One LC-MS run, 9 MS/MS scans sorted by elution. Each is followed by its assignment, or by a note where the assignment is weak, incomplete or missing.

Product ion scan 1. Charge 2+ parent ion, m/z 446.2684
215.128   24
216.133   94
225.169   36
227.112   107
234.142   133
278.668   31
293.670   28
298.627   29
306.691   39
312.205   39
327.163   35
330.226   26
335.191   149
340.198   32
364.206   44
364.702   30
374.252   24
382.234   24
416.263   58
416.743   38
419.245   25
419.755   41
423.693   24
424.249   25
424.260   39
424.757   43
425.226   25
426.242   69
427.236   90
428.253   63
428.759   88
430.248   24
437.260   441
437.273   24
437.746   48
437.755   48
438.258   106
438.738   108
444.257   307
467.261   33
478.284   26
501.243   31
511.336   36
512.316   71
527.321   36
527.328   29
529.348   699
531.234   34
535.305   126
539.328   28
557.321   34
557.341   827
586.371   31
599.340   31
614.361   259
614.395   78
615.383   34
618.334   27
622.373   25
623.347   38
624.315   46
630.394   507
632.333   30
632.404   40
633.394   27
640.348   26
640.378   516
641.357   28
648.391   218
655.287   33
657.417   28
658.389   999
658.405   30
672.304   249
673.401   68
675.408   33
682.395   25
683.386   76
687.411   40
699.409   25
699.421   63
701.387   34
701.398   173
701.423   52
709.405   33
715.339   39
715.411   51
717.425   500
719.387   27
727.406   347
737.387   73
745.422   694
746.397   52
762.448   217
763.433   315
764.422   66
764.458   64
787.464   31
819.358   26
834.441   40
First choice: no peptide assigned

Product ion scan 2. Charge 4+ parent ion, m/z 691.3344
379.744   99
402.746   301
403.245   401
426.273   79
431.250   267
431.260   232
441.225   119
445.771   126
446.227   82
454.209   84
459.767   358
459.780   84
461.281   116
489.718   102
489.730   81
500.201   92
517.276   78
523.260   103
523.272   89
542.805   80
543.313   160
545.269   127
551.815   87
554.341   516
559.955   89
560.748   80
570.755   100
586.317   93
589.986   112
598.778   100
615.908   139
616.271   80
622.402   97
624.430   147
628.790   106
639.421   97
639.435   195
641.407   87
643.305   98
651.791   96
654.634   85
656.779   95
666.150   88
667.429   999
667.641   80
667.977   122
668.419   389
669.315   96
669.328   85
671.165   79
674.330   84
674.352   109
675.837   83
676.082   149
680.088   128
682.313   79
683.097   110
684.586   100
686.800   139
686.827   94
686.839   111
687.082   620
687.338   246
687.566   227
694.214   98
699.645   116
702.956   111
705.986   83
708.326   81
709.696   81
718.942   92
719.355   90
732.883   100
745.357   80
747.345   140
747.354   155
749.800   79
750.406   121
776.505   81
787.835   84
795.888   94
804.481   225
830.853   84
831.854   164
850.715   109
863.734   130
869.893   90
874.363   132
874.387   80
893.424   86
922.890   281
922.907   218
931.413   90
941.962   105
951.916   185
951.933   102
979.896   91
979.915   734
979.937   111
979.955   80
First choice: unknown

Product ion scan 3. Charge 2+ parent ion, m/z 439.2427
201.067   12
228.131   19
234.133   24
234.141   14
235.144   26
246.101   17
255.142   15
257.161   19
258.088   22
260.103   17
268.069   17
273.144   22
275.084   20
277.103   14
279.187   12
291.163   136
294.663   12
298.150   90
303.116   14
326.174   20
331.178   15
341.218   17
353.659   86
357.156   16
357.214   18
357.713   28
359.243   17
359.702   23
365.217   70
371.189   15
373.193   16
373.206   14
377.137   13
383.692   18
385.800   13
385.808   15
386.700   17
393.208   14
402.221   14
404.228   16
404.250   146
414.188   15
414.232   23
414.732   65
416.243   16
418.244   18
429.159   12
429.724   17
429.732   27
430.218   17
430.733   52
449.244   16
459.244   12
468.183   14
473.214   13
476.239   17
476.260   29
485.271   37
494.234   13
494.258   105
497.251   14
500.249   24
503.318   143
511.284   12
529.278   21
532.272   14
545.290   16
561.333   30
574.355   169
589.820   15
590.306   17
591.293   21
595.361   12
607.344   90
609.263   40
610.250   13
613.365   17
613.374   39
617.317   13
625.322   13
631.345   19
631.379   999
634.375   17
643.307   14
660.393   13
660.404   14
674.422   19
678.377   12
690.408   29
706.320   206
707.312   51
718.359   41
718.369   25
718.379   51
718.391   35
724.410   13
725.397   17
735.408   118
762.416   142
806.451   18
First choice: AAQIEFAK (confidence 85%); alternatively something else (confidence 15%)
Monoisotopic mass: 876.4705 Da
Matched intensity: 13%
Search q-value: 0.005
Ion assignments: {"y(3)+": 365.217, "y(4)+": 494.258, "y(5)+": 607.344, "y(6)+": 735.408, "y(7)+": 806.451, "y(4)-H2O+": 476.260, "y(6)-NH3+": 718.379, "b(6)-NH3+": 643.307, "precursor-NH3++": 430.733}

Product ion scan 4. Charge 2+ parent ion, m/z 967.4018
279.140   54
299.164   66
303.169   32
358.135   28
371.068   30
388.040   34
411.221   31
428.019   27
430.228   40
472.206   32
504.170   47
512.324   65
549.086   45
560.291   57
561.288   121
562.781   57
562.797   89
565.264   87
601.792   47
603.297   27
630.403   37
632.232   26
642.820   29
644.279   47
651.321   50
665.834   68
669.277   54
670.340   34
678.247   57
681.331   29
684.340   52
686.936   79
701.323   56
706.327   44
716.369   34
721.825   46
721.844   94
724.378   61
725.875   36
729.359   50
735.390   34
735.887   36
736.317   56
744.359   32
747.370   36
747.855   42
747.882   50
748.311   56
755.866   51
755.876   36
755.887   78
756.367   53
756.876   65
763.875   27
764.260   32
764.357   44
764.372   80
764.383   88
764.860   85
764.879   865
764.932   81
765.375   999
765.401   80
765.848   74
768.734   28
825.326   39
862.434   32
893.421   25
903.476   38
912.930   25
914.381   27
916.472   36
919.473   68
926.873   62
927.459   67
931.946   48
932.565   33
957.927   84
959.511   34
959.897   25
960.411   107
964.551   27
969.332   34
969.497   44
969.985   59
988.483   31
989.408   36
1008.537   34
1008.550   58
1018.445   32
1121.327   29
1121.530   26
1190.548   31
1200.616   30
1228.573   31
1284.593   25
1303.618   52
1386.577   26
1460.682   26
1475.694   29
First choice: none found

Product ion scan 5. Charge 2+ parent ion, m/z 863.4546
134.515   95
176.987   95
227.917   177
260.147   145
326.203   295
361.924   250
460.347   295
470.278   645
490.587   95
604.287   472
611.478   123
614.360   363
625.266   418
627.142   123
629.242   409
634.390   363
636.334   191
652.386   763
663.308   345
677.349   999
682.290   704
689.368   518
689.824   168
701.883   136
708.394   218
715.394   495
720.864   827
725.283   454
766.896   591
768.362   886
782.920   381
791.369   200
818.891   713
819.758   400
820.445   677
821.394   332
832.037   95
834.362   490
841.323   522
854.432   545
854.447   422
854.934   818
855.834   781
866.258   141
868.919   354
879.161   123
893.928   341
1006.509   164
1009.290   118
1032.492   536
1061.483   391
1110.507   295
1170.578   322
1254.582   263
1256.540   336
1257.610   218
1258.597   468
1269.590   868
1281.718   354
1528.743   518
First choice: no confident match

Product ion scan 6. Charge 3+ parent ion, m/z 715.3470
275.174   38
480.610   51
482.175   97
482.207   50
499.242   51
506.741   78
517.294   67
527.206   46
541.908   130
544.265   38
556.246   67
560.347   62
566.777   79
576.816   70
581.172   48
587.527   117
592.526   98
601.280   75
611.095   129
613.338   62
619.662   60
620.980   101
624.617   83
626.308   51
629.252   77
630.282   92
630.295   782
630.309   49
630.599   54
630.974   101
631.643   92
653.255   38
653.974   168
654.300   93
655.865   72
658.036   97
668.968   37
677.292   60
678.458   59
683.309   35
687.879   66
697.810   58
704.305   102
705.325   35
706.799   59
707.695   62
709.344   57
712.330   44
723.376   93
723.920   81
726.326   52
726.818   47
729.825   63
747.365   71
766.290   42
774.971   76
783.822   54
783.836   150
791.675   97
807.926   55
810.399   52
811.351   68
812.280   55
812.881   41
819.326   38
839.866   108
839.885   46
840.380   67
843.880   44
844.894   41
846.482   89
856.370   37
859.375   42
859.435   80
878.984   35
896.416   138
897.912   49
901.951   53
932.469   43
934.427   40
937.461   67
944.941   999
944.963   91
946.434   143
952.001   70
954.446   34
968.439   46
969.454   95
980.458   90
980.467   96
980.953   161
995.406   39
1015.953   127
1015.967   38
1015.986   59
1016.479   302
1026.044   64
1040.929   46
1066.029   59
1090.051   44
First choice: IAAPLLDENEMNRGTEDQK (confidence 75%); alternatively something else (confidence 25%)
Ion assignments: {"y(2)+": 275.174, "y(14)++": 839.866, "y(15)++": 896.416, "y(16)++": 944.941, "y(16)+++": 630.295, "y(17)++": 980.458, "y(17)+++": 653.974, "y(18)++": 1015.967, "precursor-H2O+++": 709.344, "y(17)++ isotope": 980.953}

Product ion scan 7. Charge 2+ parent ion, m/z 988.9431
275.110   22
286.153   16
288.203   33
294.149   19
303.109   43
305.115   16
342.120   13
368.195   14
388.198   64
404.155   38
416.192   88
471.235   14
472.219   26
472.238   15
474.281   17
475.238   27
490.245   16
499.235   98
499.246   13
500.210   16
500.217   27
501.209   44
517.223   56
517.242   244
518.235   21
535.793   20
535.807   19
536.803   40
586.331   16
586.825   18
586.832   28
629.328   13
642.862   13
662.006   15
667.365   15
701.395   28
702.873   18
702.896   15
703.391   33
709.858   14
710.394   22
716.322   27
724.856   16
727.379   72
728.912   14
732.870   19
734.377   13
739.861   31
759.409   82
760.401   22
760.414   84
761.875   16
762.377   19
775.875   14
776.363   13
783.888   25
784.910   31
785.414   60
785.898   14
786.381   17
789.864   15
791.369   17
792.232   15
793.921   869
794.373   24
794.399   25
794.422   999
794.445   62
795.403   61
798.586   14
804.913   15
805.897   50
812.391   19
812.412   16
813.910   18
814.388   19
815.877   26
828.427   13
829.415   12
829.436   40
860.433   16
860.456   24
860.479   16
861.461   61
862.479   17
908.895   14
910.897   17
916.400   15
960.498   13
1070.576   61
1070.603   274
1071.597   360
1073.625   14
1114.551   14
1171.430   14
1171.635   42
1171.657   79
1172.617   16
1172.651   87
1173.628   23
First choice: no confident match

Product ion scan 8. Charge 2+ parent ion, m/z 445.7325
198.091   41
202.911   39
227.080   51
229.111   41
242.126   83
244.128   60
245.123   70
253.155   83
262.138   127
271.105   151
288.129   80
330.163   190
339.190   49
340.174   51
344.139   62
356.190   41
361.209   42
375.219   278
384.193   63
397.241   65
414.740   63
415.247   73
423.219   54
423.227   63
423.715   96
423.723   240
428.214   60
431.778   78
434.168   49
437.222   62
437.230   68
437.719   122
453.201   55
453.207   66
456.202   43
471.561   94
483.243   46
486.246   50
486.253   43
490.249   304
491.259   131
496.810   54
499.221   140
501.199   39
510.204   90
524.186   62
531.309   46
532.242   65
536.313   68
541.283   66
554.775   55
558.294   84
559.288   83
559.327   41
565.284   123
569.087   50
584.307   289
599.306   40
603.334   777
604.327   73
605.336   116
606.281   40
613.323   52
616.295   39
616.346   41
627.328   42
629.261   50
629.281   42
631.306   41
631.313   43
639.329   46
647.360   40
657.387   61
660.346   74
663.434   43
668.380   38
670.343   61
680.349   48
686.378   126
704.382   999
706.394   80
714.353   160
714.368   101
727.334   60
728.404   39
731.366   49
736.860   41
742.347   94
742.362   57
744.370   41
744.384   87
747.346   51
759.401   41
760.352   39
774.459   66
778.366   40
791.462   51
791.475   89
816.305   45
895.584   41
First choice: WTLDIDK (confidence 95%)
Monoisotopic mass: 889.4545 Da
Matched intensity: 34%
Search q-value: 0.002
Ion assignments: {"y(2)+": 262.138, "y(3)+": 375.219, "y(4)+": 490.249, "y(5)+": 603.334, "y(6)+": 704.382, "b(2)+": 288.129, "b(6)+": 744.370, "y(2)-H2O+": 244.128, "y(6)-H2O+": 686.378, "precursor-NH3++": 437.222, "int(TLD)": 330.163}

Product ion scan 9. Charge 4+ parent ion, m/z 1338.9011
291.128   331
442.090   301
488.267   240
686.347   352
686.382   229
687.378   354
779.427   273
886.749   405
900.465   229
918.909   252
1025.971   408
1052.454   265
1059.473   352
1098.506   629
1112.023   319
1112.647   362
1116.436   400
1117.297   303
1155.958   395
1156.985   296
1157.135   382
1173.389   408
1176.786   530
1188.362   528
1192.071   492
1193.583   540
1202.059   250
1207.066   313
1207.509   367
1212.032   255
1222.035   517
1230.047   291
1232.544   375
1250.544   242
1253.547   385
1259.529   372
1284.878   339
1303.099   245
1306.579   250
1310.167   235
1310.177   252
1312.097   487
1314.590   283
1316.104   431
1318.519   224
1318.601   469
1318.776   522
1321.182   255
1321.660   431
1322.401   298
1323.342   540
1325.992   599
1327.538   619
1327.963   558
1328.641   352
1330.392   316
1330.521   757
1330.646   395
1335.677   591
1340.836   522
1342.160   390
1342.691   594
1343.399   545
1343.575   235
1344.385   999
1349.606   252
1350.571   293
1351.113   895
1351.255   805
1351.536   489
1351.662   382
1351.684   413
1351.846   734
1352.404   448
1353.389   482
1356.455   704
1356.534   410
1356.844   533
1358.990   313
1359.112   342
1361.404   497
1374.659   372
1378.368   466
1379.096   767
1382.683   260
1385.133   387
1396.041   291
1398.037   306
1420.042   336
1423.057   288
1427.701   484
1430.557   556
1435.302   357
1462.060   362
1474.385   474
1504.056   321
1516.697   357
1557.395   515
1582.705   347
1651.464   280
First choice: unidentified

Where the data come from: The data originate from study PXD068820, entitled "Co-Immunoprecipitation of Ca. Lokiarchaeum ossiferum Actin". The sample originates from Candidatus Lokiarchaeum ossiferum. Sample details: material: formaldehyde-crosslinked cell lysate; treatment: IgG beads (control); extract: immunoprecipitation, on-bead digest. Enzyme used for proteolysis: trypsin. Source instrument: timsTOF HT.